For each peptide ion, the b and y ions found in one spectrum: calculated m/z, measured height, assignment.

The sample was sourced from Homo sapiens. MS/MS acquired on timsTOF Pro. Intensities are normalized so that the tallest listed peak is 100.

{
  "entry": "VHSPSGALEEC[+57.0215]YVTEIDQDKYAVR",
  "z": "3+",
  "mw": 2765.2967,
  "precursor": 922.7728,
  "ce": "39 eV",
  "peaks": [[237.135, 77, "b2"], [324.167, 66, "b3"], [440.238, 70, "y7²⁺"], [497.751, 90, "y8²⁺"], [508.288, 53, "y4"], [636.310, 44, "b7"], [636.383, 54, "y5"], [669.338, 82, "y11²⁺"], [749.394, 30, "b8"], [751.410, 50, "y6"], [765.848, 100, "b14²⁺"], [878.437, 53, "b9"], [879.468, 74, "y7"], [994.495, 46, "y8"], [1009.462, 77, "y16²⁺"], [1107.579, 56, "y9"], [1222.076, 45, "y21²⁺"], [1236.622, 43, "y10"], [1265.592, 73, "y22²⁺"], [1330.573, 89, "b12"], [1337.670, 27, "y11"], [1436.738, 23, "y12"]]
}

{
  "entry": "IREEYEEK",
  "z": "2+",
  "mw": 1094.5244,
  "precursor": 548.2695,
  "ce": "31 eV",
  "peaks": [[276.155, 42, "y2"], [528.278, 87, "b4"], [568.261, 46, "y4"], [691.341, 75, "b5"], [820.384, 85, "b6"], [826.346, 100, "y6"], [949.426, 51, "b7"]]
}

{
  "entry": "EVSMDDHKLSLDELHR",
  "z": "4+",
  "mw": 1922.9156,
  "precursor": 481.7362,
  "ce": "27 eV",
  "peaks": [[312.178, 100, "y2"], [335.169, 48, "y5²⁺"], [425.262, 41, "y3"], [554.305, 26, "y4"], [555.817, 48, "y9²⁺"], [624.346, 39, "y10²⁺"], [628.303, 42, "b11²⁺"], [669.331, 36, "y5"], [739.373, 44, "y12²⁺"], [782.416, 24, "y6"], [804.894, 49, "y13²⁺"], [869.448, 39, "y7"], [982.532, 28, "y8"], [1110.627, 25, "y9"]]
}

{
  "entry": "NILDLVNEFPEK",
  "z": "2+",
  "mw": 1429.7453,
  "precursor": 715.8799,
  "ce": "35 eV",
  "peaks": [[228.134, 100, "b2"], [341.218, 38, "b3"], [373.208, 54, "y3"], [456.245, 34, "b4"], [520.277, 47, "y4"], [569.329, 50, "b5"], [763.362, 47, "y6"], [862.430, 69, "y7"], [911.483, 30, "b8"], [1090.542, 69, "y9"], [1203.626, 43, "y10"]]
}

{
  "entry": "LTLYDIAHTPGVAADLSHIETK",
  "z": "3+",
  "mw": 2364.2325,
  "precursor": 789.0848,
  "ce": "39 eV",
  "peaks": [[215.139, 21, "b2"], [248.160, 15, "y2"], [328.223, 27, "b3"], [357.693, 22, "y6²⁺"], [377.203, 27, "y3"], [414.235, 25, "y7²⁺"], [464.250, 10, "b8²⁺"], [471.748, 19, "y8²⁺"], [490.287, 43, "y4"], [491.286, 20, "b4"], [507.267, 29, "y9²⁺"], [514.774, 20, "b9²⁺"], [542.785, 39, "y10²⁺"], [563.301, 16, "b10²⁺"], [591.811, 50, "b11²⁺"], [592.320, 11, "y11²⁺"], [606.313, 21, "b5"], [620.830, 11, "y12²⁺"], [627.346, 72, "y5"], [641.346, 45, "b12²⁺"], [669.357, 70, "y13²⁺"], [676.864, 14, "b13²⁺"], [712.383, 16, "b14²⁺"], [714.378, 82, "y6"], [719.397, 11, "b6"], [719.880, 23, "y14²⁺"], [769.896, 12, "b15²⁺"], [788.410, 47, "y15²⁺"], [790.435, 16, "b7"], [823.928, 32, "y16²⁺"], [827.462, 38, "y7"], [869.954, 15, "b17²⁺"], [880.471, 39, "y17²⁺"], [927.493, 38, "b8"], [937.984, 7, "y18²⁺"], [938.484, 100, "b18²⁺"], [942.489, 74, "y8"], [995.026, 18, "b19²⁺"], [1013.526, 71, "y9"], [1019.516, 51, "y19²⁺"], [1028.541, 47, "b9"], [1059.547, 11, "b20²⁺"], [1076.058, 83, "y20²⁺"], [1084.563, 62, "y10"], [1110.071, 16, "b21²⁺"], [1125.594, 10, "b10"], [1126.582, 45, "y21²⁺"], [1182.615, 21, "b11"], [1183.632, 23, "y11"], [1240.653, 10, "y12"], [1281.684, 14, "b12"], [1337.706, 44, "y13"], [1352.721, 7, "b13"], [1423.758, 11, "b14"], [1438.754, 13, "y14"], [1538.785, 1, "b15"], [1575.812, 6, "y15"], [1646.850, 3, "y16"]]
}

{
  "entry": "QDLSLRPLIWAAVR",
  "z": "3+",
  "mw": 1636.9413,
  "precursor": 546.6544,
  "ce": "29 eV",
  "peaks": [[301.674, 42, "y5²⁺"], [345.224, 25, "y3"], [357.177, 45, "b3"], [416.262, 39, "y4"], [463.285, 30, "y8²⁺"], [541.335, 31, "y9²⁺"], [597.877, 16, "y10²⁺"], [602.341, 76, "y5"], [641.393, 50, "y11²⁺"], [647.369, 65, "b11²⁺"], [697.935, 69, "y12²⁺"], [715.425, 40, "y6"], [755.449, 100, "y13²⁺"], [828.509, 21, "y7"], [925.562, 32, "y8"]]
}

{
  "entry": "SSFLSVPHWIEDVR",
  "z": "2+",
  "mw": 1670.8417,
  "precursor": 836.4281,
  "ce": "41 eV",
  "peaks": [[274.187, 65, "y2"], [855.436, 25, "b8"], [954.479, 15, "y7"], [1051.532, 100, "y8"], [1150.600, 38, "y9"], [1237.632, 49, "y10"]]
}

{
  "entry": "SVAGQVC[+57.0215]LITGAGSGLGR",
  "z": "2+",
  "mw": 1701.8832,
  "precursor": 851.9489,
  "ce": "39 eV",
  "peaks": [[258.145, 82, "b3"], [345.224, 52, "y3"], [443.225, 60, "b5"], [489.278, 91, "y5"], [542.293, 100, "b6"], [546.299, 94, "y6"], [617.337, 48, "y7"], [674.358, 72, "y8"], [775.406, 58, "y9"], [815.408, 75, "b8"], [888.490, 15, "y10"], [928.492, 96, "b9"], [1001.574, 46, "y11"], [1161.604, 40, "y12"], [1260.673, 71, "y13"], [1516.790, 16, "y16"]]
}

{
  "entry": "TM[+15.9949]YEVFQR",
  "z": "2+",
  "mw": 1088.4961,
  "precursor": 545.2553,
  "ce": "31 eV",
  "peaks": [[303.178, 35, "y2"], [450.246, 44, "y3"], [541.196, 28, "b4"], [549.314, 14, "y4"], [678.357, 39, "y5"], [841.420, 100, "y6"], [988.456, 16, "y7"]]
}

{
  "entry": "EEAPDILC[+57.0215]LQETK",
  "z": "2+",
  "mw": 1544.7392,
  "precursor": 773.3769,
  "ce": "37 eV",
  "peaks": [[259.092, 97, "b2"], [330.130, 64, "b3"], [377.203, 39, "y3"], [505.262, 80, "y4"], [618.346, 73, "y5"], [655.293, 52, "b6"], [778.376, 100, "y6"], [891.460, 50, "y7"], [1004.544, 79, "y8"], [1119.571, 69, "y9"], [1216.624, 51, "y10"]]
}

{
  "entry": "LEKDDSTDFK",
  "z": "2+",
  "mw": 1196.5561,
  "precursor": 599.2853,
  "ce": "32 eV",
  "peaks": [[294.181, 60, "y2"], [712.315, 94, "y6"], [827.342, 20, "y7"], [904.389, 100, "b8"], [955.437, 90, "y8"], [1084.479, 41, "y9"]]
}

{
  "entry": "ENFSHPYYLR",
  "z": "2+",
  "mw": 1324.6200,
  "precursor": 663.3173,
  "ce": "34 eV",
  "peaks": [[451.266, 27, "y3"], [478.193, 20, "b4"], [614.330, 47, "y4"], [615.252, 21, "b5"], [711.382, 100, "y5"], [712.305, 28, "b6"], [848.441, 25, "y6"], [935.473, 3, "y7"], [1082.542, 16, "y8"]]
}